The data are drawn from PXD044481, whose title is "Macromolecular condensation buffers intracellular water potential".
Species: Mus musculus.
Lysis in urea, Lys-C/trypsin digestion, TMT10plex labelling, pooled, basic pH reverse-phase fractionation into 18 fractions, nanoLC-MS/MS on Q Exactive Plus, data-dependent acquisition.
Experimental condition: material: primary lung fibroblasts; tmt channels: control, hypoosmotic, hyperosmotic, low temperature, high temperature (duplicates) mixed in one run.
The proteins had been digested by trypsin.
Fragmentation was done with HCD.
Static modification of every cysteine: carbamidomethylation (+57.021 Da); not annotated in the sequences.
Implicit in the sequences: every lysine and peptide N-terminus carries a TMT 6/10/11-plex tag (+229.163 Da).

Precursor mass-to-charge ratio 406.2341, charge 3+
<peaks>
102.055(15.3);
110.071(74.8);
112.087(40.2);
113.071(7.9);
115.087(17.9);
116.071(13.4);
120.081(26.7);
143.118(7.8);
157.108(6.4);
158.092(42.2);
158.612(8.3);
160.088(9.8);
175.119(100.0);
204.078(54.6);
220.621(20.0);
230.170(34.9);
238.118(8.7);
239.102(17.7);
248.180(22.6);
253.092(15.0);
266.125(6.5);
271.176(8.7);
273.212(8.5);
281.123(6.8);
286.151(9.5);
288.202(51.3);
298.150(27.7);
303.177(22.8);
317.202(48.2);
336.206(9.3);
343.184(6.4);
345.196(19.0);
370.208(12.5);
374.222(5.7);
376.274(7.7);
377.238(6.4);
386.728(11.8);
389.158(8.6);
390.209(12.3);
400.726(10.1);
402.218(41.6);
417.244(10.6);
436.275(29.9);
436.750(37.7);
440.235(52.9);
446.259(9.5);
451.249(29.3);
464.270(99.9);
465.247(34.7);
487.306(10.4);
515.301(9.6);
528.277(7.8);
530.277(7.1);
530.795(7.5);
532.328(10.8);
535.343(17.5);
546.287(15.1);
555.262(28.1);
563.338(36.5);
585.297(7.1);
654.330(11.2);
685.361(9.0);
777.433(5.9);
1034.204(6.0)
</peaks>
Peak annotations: 102.06 -> Imm-E, 112.09 -> Imm-R-NH3, 157.11 -> y1-H2O, 158.09 -> y1-NH3, 175.12 -> y1, 230.17 -> intact tag, 271.18 -> y2-NH3, 288.20 -> y2, 317.20 -> a1, 336.21 -> b4^2, 343.18 -> y5-NH3^2, 345.20 -> b1, 374.22 -> a2, 400.73 -> b5^2, 402.22 -> b2, 417.24 -> y3, 436.75 -> y7^2, 465.25 -> b6^2, 487.31 -> a3, 515.30 -> b3, 528.28 -> y4-H2O, 546.29 -> y4, 685.36 -> y5-NH3
ID: DGLREEIR
Probability: 99%
Modified residues: only the fixed ones
Intensity explained: 42%
Bonds covered: 7 of 7
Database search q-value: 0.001
Source protein: Syncoilin (Sync, Q9EPM5)
Another precursor seems to contribute: SFVVDHQR/3 at m/z 406.23, with 303.18 -> y2, 440.24 -> y3, 464.27 -> b2, 555.26 -> y4, 563.34 -> b3, 654.33 -> y5, 777.43 -> b5